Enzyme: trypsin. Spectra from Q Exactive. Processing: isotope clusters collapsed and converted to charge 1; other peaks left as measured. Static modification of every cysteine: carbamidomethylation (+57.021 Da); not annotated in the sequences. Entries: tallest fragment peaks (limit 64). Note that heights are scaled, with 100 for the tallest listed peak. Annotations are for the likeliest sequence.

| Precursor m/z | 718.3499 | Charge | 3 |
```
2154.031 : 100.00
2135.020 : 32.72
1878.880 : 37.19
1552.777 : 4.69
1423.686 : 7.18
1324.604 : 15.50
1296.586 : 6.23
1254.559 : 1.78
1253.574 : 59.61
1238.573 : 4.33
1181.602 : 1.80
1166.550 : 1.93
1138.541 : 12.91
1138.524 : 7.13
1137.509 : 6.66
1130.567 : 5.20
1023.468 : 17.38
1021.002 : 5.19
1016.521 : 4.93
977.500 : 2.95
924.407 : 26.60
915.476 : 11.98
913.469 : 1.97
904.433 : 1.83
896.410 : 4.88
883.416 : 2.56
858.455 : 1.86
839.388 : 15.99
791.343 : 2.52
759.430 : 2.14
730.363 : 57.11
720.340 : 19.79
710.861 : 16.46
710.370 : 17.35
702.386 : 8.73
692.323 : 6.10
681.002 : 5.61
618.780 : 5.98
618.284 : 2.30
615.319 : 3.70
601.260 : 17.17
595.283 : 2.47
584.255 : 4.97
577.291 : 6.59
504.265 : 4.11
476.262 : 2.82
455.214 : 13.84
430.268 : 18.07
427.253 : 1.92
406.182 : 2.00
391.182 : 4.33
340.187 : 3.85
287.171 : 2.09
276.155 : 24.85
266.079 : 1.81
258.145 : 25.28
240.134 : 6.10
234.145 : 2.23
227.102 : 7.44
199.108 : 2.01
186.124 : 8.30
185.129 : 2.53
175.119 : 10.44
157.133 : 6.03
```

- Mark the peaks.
  276.16 y2 +EK; 391.18 y3 +D; 504.27 y4 +L; 730.36 y6 +PE; 858.46 y7 +K; 915.48 y8 +G; 1016.52 y9 +T; 1130.57 y10 +N; 615.32 y11^2 +V; 1552.78 y14 +PPE; 601.26 b5; 924.41 b8 +PPE; 1023.47 b9 +V; 1137.51 b10 +N; 1238.57 b11 +T; 1423.69 b13 +GK; 258.15 y2-H2O; 896.41 a8; 287.17 internal-TGK; 340.19 internal-PEL; 455.21 internal-PELD; 584.26 internal-PELDE

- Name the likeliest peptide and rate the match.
  [Acetyl]-ASEDRPPEVNTGKPELDEK
P(correct): 0.99

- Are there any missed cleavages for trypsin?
  The peptide contains none.

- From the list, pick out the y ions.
  y2, y3, y4, y6, y7, y8, y9, y10, y11 and y14.